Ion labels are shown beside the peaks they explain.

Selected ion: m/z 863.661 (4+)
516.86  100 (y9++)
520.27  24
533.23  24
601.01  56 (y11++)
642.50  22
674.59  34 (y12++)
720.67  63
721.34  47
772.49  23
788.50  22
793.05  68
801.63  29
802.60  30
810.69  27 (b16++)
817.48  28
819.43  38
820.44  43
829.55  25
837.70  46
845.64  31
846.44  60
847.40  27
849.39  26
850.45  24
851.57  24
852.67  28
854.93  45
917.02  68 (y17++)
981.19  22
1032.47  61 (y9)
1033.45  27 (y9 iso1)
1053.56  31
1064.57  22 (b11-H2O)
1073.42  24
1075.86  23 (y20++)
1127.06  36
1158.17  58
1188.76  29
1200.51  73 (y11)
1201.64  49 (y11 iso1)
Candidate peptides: {"NNAPPPETGFGGYTSEIPFGAFPAPGPYDSQLR": "60%"}
Observed mass: 3450.615 Da

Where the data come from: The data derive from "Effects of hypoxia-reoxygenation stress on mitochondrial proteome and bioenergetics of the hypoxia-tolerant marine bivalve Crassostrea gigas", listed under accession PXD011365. The sample was sourced from Magallana gigas. Sample details: material: gill mitochondria; extract: phosphoprotein-enriched mitochondrial proteins. For digestion, trypsin was used. Fragments were measured at unit resolution, so match them within 0.5 m/z.